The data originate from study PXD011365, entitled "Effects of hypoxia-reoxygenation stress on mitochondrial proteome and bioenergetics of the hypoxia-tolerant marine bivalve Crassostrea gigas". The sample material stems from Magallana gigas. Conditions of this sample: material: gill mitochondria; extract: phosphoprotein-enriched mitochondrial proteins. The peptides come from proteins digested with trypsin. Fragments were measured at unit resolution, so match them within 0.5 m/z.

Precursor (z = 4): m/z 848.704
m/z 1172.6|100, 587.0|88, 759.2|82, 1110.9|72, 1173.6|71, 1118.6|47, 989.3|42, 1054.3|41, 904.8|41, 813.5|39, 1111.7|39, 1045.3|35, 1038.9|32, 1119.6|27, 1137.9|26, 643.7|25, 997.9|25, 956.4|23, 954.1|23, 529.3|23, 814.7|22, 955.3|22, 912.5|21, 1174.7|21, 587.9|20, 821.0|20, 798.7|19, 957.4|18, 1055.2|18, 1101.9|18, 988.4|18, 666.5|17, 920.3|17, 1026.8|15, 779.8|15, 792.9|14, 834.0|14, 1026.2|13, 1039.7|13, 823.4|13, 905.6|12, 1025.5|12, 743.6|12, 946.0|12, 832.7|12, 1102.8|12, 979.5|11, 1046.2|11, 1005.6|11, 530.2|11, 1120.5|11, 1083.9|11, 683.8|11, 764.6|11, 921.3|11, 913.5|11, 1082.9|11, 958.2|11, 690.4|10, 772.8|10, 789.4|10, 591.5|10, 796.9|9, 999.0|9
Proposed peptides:
#1 NYDELEKLIPQHDIVVSLLPYVFHPDVAK (firm, 99%)
Modifications: none; Elemental formula: C159H243N37O45; Calculated monoisotopic mass: 3390.7864 Da; Share of listed intensity explained: 56%; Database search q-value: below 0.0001
Labelled peaks:
y5 529.3
y6 666.5
y7 813.5
y8 912.5
y10 1172.6
y10^2+ 587.0
y13^2+ 743.6
y14^2+ 792.9
y20^3+ 759.2
y27^3+ 1038.9
b8 1005.6
b9 1118.6
b15^2+ 904.8
b16^2+ 954.1
b18^2+ 1054.3
b19^2+ 1110.9
b18-18^2+ 1045.3
b8-17 or b17-18^2+ 988.4
y7 13C 814.7
y8 13C 913.5
b9 13C 1119.6
y10 13C 1173.6